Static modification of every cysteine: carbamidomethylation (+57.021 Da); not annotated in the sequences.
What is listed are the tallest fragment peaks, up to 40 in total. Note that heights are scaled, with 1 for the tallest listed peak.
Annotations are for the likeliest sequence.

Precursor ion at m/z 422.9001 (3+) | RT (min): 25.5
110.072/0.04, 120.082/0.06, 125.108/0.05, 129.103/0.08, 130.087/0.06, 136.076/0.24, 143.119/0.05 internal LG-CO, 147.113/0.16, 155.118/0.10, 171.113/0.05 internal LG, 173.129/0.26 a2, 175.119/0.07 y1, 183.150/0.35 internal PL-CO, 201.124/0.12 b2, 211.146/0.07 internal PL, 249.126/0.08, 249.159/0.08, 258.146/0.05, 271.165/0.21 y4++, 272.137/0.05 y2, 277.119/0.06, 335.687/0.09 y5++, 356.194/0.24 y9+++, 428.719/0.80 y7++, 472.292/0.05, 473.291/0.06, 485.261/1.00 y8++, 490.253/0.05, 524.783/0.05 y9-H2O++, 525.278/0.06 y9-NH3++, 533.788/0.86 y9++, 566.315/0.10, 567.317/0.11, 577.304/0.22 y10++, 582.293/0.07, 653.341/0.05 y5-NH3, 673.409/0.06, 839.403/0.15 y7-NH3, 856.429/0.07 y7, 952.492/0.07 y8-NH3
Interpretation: LSPLGEELRD(-h2o)R
Reliability: strong
Chemical formula: C54H91N17O18 | Error: +4.5 ppm | Order not shown by the fragments: G5-E6, L8-R9

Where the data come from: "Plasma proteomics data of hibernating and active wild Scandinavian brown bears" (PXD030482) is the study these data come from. The sample under study is from Ursus arctos arctos. Sample details: material: blood plasma (EDTA); extract: 50K MWCO filter permeate. For digestion, trypsin was used. Recorded with HCD fragmentation (instrument: Q Exactive HF).